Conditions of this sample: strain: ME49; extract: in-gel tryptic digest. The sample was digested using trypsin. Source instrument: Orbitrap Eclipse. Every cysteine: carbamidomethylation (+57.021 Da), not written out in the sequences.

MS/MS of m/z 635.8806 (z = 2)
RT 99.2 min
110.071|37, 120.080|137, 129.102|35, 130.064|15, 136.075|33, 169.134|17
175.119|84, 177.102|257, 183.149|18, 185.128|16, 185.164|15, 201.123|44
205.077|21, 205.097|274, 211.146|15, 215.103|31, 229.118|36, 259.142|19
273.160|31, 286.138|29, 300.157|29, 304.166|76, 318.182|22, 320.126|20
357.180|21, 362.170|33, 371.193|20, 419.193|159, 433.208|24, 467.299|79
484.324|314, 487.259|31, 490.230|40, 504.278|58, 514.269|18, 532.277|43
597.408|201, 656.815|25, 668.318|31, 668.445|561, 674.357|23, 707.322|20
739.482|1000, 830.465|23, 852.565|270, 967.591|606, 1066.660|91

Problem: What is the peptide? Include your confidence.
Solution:
* GFVDIAALPVLR 0.99

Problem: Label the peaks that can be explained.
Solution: y(1)+ 175.12, y(4)+ 484.32, y(5)+ 597.41, y(6)+ 668.45, y(7)+ 739.48, y(8)+ 852.57, y(9)+ 967.59, y(10)+ 1066.66, b(2)+ 205.10, b(3)+ 304.17, b(4)+ 419.19, b(5)+ 532.28, b(7)+ 674.36, y(4)-NH3+ 467.30, b(5)-H2O+ 514.27, a(2)+ 177.10, a(5)+ 504.28, int LP-CO 183.15, int IA 185.13, int DI-CO 201.12, int LP 211.15, int VD 215.10, int DI 229.12, int DIA 300.16, int FVD 362.17, int DIAA 371.19, immonium F 120.08

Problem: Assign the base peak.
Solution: The signal at m/z 739.482 corresponds to y(7)+, namely the last 7 residues (AALPVLR), charge 1+.

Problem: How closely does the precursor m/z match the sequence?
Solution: Calc. m/z 635.8795, error +1.7 ppm.